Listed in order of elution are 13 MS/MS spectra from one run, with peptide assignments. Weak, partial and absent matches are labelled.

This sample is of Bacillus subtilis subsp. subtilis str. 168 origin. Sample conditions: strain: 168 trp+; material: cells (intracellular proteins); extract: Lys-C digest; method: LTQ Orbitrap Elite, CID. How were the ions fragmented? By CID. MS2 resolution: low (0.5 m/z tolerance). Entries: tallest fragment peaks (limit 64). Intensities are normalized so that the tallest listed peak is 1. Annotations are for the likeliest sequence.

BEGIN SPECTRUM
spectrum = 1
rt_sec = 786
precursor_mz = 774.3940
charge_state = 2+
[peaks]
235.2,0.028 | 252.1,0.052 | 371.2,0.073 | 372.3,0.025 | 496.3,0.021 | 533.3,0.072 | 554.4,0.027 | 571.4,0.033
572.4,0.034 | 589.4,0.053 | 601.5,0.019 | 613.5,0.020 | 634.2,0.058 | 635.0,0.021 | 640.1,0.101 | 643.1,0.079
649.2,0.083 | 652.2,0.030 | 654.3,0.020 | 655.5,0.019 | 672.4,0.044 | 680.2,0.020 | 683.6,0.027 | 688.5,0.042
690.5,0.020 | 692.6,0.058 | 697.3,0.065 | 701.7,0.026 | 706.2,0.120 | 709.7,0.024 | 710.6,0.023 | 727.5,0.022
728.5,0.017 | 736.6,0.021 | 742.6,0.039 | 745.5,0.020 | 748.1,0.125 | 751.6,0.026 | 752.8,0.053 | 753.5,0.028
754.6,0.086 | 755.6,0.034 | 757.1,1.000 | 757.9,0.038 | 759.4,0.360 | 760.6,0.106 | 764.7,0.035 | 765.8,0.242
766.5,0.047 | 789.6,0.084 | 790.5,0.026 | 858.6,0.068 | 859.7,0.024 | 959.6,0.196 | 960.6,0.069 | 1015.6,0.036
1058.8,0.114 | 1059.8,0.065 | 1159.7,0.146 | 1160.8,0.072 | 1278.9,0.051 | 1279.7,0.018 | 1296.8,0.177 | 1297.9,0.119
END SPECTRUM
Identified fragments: 533.3 [y(5)] | 759.4 [y(7)] | 959.6 [y(9)] | 1058.8 [y(10)] | 1159.7 [y(11)] | 1296.8 [y(12)] | 649.2 [y(12)^2] | 706.2 [y(13)^2] | 252.1 [b(2)] | 589.4 [b(5)] | 690.5 [b(6)] | 789.6 [b(7)] | 1015.6 [b(9)] | 1278.9 [y(12)-H2O] | 640.1 [y(12)-H2O^2] | 235.2 [b(2)-NH3] | 371.2 [b(3)-H2O] | 571.4 [b(5)-H2O] | 572.4 [b(5)-NH3] | 672.4 [b(6)-H2O] | 765.8 [precursor-H2O^2] | 760.6 [y(7) isotope] | 790.5 [b(7) isotope] | 960.6 [y(9) isotope] | 1059.8 [y(10) isotope] | 1160.8 [y(11) isotope] | 1297.9 [y(12) isotope]
Peptide call: HNHTVTVPEGETVK
How sure: 99%
Theoretical neutral mass: 1546.7740 Da
Precursor mass error: -0.3 ppm
Intensity explained: 53%
Bond coverage: 8 of 13
Termini: one end was not made by the enzyme

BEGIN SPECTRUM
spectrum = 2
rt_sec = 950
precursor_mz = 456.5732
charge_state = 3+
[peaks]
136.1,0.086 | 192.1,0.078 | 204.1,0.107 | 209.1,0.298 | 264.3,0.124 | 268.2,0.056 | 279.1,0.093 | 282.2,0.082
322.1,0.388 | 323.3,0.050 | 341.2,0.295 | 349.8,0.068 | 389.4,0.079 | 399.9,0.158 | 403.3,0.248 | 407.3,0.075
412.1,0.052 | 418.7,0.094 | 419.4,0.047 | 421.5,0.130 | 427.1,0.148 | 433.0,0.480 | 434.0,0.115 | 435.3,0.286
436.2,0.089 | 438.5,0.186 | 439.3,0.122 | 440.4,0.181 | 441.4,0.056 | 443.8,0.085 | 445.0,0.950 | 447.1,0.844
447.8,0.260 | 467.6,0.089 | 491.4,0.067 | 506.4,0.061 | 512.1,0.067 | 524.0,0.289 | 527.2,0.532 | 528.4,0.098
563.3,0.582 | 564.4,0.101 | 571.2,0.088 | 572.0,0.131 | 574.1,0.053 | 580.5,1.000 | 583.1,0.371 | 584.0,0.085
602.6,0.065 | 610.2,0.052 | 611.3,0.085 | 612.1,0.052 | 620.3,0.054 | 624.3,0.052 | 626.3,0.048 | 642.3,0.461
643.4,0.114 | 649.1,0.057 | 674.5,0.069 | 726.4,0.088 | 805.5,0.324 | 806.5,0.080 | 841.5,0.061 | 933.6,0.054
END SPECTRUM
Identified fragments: 204.1 [y(2)] | 341.2 [y(3)] | 440.4 [y(4)] | 527.2 [y(5)] | 264.3 [y(5)^2] | 642.3 [y(6)] | 805.5 [y(7)] | 403.3 [y(7)^2] | 933.6 [y(8)] | 467.6 [y(8)^2] | 524.0 [y(9)^2] | 580.5 [y(10)^2] | 649.1 [y(11)^2] | 433.0 [y(11)^3] | 209.1 [b(2)] | 435.3 [b(4)] | 563.3 [b(5)] | 282.2 [b(5)^2] | 726.4 [b(6)] | 841.5 [b(7)] | 421.5 [b(7)^2] | 583.1 [b(10)^2] | 611.3 [b(11)^2] | 624.3 [y(6)-H2O] | 407.3 [a(4)] | 322.1 [b(3) or y(6)^2] | 136.1 [Imm-Y] | 436.2 [b(4) isotope] | 441.4 [y(4) isotope] | 528.4 [y(5) isotope] | 564.4 [b(5) isotope] | 643.4 [y(6) isotope] | 806.5 [y(7) isotope]
Peptide call: AHLLQYDSVHGK
How sure: 99%
Theoretical neutral mass: 1366.6993 Da
Precursor mass error: -1.2 ppm
Intensity explained: 63%
Bond coverage: 11 of 11
Termini: one end was not made by the enzyme

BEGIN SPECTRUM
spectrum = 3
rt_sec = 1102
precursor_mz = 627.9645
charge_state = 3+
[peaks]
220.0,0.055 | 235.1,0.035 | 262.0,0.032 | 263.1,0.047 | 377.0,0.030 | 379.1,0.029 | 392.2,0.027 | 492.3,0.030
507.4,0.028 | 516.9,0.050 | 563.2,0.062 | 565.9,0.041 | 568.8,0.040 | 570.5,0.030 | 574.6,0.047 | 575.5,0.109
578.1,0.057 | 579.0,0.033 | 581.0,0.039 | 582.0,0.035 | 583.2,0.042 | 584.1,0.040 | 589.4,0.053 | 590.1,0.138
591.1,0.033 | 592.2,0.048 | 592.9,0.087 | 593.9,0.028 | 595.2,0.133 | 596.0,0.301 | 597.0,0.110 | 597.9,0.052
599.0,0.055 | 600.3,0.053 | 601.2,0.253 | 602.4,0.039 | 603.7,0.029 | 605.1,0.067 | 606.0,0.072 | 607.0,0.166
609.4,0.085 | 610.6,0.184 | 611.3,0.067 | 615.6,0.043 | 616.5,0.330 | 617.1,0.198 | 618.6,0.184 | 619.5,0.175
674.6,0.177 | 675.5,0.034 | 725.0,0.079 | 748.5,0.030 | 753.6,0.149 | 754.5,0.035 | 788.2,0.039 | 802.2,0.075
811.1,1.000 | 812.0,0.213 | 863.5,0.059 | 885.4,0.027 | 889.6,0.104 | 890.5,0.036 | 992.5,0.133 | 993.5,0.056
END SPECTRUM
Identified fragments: 596.0 [y(11)^2] | 674.6 [y(13)^2] | 725.0 [y(14)^2] | 753.6 [y(15)^2] | 811.1 [y(16)^2] | 590.1 [y(17)^3] | 262.0 [b(2)] | 788.2 [b(8)] | 565.9 [b(11)^2] | 601.2 [b(12)^2] | 863.5 [y(8)-H2O] | 617.1 [b(6)-NH3]
Peptide call: NM(ox)N(deam)GTVGPRGEASQTFAK
How sure: 95%
Theoretical neutral mass: 1880.8687 Da
Precursor mass error: +1.6 ppm
Intensity explained: 40%
Bond coverage: 9 of 17

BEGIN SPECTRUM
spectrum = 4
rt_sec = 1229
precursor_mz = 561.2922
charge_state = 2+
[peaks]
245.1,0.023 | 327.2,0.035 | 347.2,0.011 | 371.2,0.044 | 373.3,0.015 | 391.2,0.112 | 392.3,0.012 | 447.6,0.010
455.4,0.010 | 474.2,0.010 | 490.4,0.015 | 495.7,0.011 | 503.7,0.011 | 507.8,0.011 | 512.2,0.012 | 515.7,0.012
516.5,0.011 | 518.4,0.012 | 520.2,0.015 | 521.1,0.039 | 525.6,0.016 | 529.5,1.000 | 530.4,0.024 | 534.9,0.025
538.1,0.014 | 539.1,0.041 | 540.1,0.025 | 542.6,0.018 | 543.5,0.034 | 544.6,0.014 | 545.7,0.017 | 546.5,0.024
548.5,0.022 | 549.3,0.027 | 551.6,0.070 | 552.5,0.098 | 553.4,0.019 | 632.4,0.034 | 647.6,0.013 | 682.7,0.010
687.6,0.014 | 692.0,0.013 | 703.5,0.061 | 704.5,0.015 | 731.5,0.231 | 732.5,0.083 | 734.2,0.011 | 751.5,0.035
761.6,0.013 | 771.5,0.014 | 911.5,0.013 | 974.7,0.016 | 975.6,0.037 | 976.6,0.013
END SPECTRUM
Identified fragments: 391.2 [y(3)] | 751.5 [y(6)] | 371.2 [b(3)] | 632.4 [b(5)] | 731.5 [b(6)] | 975.6 [b(8)] | 703.5 [a(6)] | 552.5 [precursor-H2O^2] | 392.3 [y(3) isotope] | 732.5 [b(6) isotope] | 976.6 [b(8) isotope]
Peptide call: RVDFNVPM(ox)K
How sure: 99%
Theoretical neutral mass: 1120.5699 Da
Precursor mass error: -0.1 ppm
Intensity explained: 30%
Bond coverage: 4 of 8
Termini: one end was not made by the enzyme

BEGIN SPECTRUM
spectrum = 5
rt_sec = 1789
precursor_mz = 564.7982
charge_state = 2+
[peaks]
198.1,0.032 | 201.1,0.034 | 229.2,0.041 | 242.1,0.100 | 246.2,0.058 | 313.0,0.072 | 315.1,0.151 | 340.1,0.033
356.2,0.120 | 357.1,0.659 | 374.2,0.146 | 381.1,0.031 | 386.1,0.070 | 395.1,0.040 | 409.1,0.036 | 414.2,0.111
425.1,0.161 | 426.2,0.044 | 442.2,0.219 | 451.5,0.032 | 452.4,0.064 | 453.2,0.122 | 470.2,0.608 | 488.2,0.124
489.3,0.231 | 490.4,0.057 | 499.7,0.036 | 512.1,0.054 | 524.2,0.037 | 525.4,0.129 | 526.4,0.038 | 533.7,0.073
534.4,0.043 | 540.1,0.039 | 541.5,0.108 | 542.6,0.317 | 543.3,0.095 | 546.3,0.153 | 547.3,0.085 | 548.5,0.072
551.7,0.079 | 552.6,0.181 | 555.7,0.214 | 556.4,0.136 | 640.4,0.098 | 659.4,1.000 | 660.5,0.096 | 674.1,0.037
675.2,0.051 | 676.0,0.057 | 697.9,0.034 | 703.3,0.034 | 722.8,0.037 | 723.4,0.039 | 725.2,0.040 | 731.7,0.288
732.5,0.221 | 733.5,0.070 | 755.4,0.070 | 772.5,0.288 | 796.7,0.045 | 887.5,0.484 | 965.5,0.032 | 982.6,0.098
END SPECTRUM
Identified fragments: 246.2 [y(2)] | 374.2 [y(3)] | 489.3 [y(4)] | 659.4 [y(6)] | 772.5 [y(7)] | 887.5 [y(8)] | 242.1 [b(2)] | 357.1 [b(3)] | 470.2 [b(4)] | 640.4 [b(6)] | 755.4 [b(7)] | 982.6 [b(9)] | 229.2 [y(2)-NH3] | 356.2 [y(3)-H2O] | 543.3 [y(5)-NH3] | 340.1 [b(3)-NH3] | 453.2 [b(4)-NH3] | 965.5 [b(9)-NH3] | 442.2 [a(4)] | 555.7 [precursor-H2O^2] | 490.4 [y(4) isotope] | 660.5 [y(6) isotope]
Peptide call: (+26)-TNDLVADQVK
How sure: 80%
Other contenders: none of these [20%]

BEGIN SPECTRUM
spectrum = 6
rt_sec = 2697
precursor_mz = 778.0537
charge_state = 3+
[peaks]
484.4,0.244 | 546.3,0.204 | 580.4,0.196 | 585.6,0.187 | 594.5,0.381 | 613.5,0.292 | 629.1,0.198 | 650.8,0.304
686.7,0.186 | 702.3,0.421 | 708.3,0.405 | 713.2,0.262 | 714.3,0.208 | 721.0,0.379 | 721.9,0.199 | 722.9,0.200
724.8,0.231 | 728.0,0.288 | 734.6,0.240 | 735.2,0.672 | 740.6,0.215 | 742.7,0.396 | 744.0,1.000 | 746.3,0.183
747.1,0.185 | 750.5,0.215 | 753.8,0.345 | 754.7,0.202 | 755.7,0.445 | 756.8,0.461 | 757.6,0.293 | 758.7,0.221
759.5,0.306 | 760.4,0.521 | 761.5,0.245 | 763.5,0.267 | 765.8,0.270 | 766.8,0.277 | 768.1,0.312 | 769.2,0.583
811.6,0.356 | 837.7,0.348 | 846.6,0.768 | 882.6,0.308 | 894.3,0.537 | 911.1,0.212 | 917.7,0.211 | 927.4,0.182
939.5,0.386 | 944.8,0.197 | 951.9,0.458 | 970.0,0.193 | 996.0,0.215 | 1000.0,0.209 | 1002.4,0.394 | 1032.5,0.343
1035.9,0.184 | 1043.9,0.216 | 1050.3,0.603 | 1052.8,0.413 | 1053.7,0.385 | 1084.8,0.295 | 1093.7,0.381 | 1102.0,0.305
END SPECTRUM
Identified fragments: 546.3 [y(6)] | 846.6 [y(9)] | 1032.5 [y(11)] | 760.4 [b(6)] | 594.5 [b(10)^2] | 650.8 [b(11)^2] | 708.3 [b(12)^2] | 744.0 [b(13)^2] | 894.3 [b(16)^2] | 944.8 [b(17)^2] | 1093.7 [b(21)^2] | 927.4 [b(8)-H2O] | 761.5 [b(6) isotope]
Peptide call: TMEERLANEILDAANN(deam)TGAAVK
How sure: 65%
Other contenders: TMEERLANEILDAAN(deam)NTGAAVK [25%]

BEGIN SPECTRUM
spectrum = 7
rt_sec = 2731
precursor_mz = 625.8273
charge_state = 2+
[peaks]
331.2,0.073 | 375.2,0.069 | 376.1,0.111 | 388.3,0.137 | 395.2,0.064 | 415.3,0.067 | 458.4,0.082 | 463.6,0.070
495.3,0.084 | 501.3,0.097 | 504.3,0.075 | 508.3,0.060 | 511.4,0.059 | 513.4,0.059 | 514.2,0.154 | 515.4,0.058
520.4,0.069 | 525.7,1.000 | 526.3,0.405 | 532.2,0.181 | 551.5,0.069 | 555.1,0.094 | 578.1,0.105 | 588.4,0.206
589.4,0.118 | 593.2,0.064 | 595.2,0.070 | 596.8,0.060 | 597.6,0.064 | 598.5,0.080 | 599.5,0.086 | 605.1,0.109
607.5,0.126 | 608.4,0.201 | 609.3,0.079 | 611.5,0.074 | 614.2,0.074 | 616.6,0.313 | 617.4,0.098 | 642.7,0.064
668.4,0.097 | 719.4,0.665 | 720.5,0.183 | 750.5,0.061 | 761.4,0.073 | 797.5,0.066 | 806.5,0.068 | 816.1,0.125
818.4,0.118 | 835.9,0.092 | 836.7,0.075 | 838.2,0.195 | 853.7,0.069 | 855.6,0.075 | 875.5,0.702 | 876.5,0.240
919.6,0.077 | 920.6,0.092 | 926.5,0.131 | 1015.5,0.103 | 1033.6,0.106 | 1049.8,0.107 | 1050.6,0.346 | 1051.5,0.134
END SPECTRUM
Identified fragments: 331.2 [y(3)] | 388.3 [y(4)] | 501.3 [y(5)] | 588.4 [y(6)] | 719.4 [y(7)] | 818.4 [y(8)] | 875.5 [y(9)] | 376.1 [b(3)] | 532.2 [b(5)] | 1033.6 [b(10)] | 415.3 [b(4)-H2O] | 514.2 [b(5)-H2O] | 1015.5 [b(10)-H2O] | 504.3 [a(5)] | 616.6 [precursor-H2O^2] | 515.4 [b(5)-H2O isotope] | 720.5 [y(7) isotope] | 876.5 [y(9) isotope]
Peptide call: (fo)-SIM(ox)GVMSLGIAK
How sure: 60%
Other contenders: S(fo)IM(ox)GVMSLGIAK [20%]; none of these [20%]

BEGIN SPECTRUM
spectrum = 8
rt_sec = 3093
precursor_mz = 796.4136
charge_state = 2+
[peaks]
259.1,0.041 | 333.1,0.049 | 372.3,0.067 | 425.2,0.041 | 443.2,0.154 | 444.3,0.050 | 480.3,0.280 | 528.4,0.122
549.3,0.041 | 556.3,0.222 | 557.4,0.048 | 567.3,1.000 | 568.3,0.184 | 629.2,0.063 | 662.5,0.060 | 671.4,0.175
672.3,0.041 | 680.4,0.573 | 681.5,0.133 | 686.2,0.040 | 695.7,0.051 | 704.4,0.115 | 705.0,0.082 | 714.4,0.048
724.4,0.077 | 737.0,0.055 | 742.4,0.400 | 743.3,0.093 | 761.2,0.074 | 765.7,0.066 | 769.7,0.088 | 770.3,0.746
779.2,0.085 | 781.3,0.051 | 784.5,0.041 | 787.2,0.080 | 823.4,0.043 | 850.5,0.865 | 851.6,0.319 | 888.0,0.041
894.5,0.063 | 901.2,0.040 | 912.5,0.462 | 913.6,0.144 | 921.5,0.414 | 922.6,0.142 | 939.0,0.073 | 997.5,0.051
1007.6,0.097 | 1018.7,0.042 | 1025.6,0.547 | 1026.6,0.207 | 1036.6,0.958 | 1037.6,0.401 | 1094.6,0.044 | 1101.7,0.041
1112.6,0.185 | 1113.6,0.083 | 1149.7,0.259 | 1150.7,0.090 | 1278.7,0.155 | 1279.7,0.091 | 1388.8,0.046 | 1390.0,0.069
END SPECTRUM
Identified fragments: 333.1 [y(2)] | 480.3 [y(3)] | 567.3 [y(4)] | 680.4 [y(5)] | 850.5 [y(7)] | 921.5 [y(8)] | 1036.6 [y(9)] | 1149.7 [y(10)] | 1278.7 [y(11)] | 704.4 [y(12)^2] | 443.2 [b(4)] | 556.3 [b(5)] | 671.4 [b(6)] | 742.4 [b(7)] | 912.5 [b(9)] | 1025.6 [b(10)] | 1112.6 [b(11)] | 549.3 [y(4)-H2O] | 662.5 [y(5)-H2O] | 1018.7 [y(9)-H2O] | 425.2 [b(4)-H2O] | 724.4 [b(7)-H2O] | 781.3 [b(8)-H2O] | 894.5 [b(9)-H2O] | 1007.6 [b(10)-H2O] | 1094.6 [b(11)-H2O] | 528.4 [a(5)] | 714.4 [a(7)] | 444.3 [b(4) isotope] | 557.4 [b(5) isotope] | 568.3 [y(4) isotope] | 672.3 [b(6) isotope] | 681.5 [y(5) isotope] | 743.3 [b(7) isotope] | 851.6 [y(7) isotope] | 913.6 [b(9) isotope] | 922.6 [y(8) isotope] | 1026.6 [b(10) isotope] | 1037.6 [y(9) isotope] | 1113.6 [b(11) isotope] | 1150.7 [y(10) isotope] | 1279.7 [y(11) isotope]
Peptide call: ALEEIDAGLLSFE(cam)K
How sure: 65%
Other contenders: ALEEIDAGLLSFEK(cam) [5%]; none of these [30%]

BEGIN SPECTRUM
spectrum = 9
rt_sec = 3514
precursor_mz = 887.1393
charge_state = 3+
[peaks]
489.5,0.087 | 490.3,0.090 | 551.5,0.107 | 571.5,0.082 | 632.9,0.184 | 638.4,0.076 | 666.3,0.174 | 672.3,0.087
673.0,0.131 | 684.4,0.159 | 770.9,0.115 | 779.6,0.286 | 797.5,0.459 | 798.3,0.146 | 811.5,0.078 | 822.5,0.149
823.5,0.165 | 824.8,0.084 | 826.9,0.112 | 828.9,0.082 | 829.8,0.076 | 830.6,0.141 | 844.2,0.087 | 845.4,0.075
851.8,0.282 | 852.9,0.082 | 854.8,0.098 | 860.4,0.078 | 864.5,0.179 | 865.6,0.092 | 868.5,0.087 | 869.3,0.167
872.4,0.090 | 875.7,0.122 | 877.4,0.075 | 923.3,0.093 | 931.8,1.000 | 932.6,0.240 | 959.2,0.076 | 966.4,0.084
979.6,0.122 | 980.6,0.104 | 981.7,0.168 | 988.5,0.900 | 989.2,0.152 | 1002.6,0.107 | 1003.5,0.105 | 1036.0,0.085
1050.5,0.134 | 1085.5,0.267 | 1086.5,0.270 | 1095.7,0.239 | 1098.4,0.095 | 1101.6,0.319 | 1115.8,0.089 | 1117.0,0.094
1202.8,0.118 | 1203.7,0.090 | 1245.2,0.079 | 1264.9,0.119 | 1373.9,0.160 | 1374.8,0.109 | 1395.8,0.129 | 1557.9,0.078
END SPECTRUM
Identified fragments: 490.3 [y(4)] | 823.5 [y(7)] | 981.7 [y(9)] | 632.9 [y(12)^2] | 826.9 [y(16)^2] | 931.8 [y(18)^2] | 988.5 [y(19)^2] | 1095.7 [y(21)^2] | 1202.8 [y(23)^2] | 571.5 [b(6)] | 684.4 [b(7)] | 797.5 [b(8)] | 1395.8 [b(14)] | 877.4 [y(8)-NH3] | 666.3 [b(7)-H2O] | 979.6 [a(10) or y(19)-H2O^2] | 798.3 [b(8) isotope]
Peptide call: AIADVTIIPIGTETPSVSAYVADVQ(deam)K
How sure: 75%
Other contenders: none of these [25%]

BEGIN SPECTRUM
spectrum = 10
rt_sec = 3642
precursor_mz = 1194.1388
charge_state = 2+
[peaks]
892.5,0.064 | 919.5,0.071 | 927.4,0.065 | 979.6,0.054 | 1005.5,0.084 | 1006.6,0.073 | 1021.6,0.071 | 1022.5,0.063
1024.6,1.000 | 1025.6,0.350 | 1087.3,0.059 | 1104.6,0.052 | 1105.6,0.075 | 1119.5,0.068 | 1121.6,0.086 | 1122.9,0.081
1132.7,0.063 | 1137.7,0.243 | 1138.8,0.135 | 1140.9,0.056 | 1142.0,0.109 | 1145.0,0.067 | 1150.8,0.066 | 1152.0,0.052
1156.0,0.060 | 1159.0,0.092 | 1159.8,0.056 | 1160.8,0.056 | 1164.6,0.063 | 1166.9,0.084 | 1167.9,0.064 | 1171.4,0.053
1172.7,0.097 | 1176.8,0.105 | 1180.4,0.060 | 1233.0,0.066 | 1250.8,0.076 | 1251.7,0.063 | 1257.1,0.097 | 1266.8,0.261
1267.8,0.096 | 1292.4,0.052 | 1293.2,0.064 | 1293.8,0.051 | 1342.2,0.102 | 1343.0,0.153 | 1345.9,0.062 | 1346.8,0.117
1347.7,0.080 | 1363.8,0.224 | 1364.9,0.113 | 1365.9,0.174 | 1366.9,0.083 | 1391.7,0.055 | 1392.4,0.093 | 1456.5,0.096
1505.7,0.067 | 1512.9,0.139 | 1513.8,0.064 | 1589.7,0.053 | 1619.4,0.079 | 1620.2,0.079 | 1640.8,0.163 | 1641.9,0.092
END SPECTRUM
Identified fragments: 927.4 [y(10)] | 1024.6 [y(11)] | 1137.7 [y(12)] | 1266.8 [y(13)] | 1365.9 [y(14)] | 1512.9 [y(15)] | 1640.8 [y(17)] | 1121.6 [b(11)] | 1250.8 [b(12)] | 1363.8 [b(13)] | 1005.5 [b(10)-NH3] | 1104.6 [b(11)-NH3] | 1346.8 [b(13)-NH3] | 1025.6 [y(11) isotope] | 1138.8 [y(12) isotope] | 1251.7 [b(12) isotope] | 1267.8 [y(13) isotope] | 1364.9 [b(13) isotope] | 1366.9 [y(14) isotope] | 1513.8 [y(15) isotope] | 1641.9 [y(17) isotope]
Peptide call: ITGITNFGAFVELPGGSTGLVHIS
How sure: 90%
Theoretical neutral mass: 2386.2533 Da
Precursor mass error: +4.1 ppm
Intensity explained: 54%
Bond coverage: 7 of 23
Termini: one end was not made by the enzyme

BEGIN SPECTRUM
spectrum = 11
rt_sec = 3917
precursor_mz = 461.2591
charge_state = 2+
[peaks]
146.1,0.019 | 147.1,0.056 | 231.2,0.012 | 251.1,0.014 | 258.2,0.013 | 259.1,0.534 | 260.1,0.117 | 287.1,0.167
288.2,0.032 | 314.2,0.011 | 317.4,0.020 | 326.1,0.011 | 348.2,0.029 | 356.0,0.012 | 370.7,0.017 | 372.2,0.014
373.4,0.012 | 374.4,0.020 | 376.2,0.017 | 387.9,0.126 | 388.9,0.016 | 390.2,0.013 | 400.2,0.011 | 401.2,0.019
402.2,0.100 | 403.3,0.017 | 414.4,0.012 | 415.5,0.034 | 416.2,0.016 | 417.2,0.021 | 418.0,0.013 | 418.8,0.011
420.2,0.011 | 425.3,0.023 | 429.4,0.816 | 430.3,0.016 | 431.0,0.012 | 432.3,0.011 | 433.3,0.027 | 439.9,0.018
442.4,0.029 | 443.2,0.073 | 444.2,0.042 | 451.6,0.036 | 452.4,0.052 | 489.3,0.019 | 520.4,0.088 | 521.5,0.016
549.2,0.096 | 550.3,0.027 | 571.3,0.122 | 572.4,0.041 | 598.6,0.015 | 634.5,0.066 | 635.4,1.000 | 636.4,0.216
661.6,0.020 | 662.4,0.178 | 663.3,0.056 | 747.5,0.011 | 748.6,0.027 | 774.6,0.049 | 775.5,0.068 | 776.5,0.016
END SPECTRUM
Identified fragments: 147.1 [y(1)] | 520.4 [y(4)] | 635.4 [y(5)] | 748.6 [y(6)] | 287.1 [b(2)] | 402.2 [b(3)] | 549.2 [b(4)] | 662.4 [b(5)] | 775.5 [b(6)] | 259.1 [a(2)] | 374.4 [a(3)] | 452.4 [precursor-H2O^2] | 403.3 [b(3) isotope] | 521.5 [y(4) isotope] | 550.3 [b(4) isotope] | 636.4 [y(5) isotope] | 663.3 [b(5) isotope] | 776.5 [b(6) isotope]
Peptide call: (+26)-FLDM(ox)IIK
How sure: 85%
Other contenders: none of these [15%]
Theoretical neutral mass: 920.5041 Da
Precursor mass error: -0.5 ppm
Intensity explained: 57%
Bond coverage: 6 of 6

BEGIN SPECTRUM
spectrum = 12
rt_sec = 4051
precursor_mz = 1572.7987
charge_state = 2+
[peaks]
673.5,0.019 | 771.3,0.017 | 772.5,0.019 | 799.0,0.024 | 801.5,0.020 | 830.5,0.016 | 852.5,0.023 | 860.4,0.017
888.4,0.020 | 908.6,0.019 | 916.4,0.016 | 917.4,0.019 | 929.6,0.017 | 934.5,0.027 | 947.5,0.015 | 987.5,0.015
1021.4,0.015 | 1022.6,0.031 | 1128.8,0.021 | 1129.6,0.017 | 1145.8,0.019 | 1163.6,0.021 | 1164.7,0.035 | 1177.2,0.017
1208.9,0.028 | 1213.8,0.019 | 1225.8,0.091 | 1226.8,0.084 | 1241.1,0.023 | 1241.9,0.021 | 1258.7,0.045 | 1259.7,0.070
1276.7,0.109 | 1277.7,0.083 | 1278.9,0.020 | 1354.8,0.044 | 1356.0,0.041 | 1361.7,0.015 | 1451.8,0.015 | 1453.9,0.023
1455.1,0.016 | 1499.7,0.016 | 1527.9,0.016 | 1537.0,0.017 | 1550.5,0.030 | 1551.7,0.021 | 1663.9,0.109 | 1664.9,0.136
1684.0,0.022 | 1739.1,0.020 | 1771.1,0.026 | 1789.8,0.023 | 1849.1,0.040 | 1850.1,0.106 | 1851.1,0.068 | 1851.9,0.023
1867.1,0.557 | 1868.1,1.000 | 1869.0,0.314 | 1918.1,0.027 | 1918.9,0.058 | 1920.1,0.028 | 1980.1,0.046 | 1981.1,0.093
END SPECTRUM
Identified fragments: 1022.6 [y(10)] | 1867.1 [y(19)] | 1163.6 [b(10)] | 1868.1 [b(17)] | 1663.9 [y(17)-H2O] | 1664.9 [y(17)-NH3] | 1849.1 [y(19)-H2O] | 1850.1 [y(19)-NH3 or b(17)-H2O] | 1869.0 [b(17) isotope]
Peptide call: (+26)-NYWIGVSAVFDQGEGAM(ox)SAPAKPVIPNVGK
How sure: 25%
Other contenders: none of these [75%]

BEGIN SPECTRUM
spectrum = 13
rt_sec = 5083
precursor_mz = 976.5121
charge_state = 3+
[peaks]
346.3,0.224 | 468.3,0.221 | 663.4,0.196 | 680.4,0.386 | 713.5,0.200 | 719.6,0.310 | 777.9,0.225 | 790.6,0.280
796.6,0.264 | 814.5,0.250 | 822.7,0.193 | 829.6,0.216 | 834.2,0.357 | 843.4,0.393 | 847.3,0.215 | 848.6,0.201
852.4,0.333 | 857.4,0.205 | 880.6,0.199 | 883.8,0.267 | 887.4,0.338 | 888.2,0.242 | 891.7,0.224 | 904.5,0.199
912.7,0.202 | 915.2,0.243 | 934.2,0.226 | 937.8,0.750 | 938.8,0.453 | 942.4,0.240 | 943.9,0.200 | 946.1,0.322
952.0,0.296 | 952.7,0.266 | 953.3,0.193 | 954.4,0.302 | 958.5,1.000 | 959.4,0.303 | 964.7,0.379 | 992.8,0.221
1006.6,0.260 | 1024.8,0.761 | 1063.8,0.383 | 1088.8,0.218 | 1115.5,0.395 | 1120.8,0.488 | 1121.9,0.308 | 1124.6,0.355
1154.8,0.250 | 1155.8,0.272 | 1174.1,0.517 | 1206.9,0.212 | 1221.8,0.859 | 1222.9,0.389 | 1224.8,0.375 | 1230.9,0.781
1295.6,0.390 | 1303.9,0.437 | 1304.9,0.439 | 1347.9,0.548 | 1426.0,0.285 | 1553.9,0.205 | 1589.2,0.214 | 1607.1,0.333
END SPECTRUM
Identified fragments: 468.3 [y(4)] | 680.4 [y(6)] | 880.6 [y(8)] | 937.8 [y(9)] | 1224.8 [y(12)] | 958.5 [y(18)^2] | 912.7 [b(9)] | 852.4 [b(16)^2] | 952.7 [b(18)^2] | 1124.6 [b(22)^2] | 1174.1 [b(23)^2] | 1230.9 [b(24)^2] | 1347.9 [b(26)^2] | 1206.9 [y(12)-H2O] | 943.9 [b(18)-H2O^2] | 1295.6 [b(25)-H2O^2] | 1024.8 [y(10) or b(20)^2] | 938.8 [y(9) isotope]
Peptide call: KAEQAN(deam)VGITFSEITLAESGTVVLFSSK
How sure: 40%
Other contenders: KAEQ(deam)ANVGITFSEITLAESGTVVLFSSK [35%]; none of these [25%]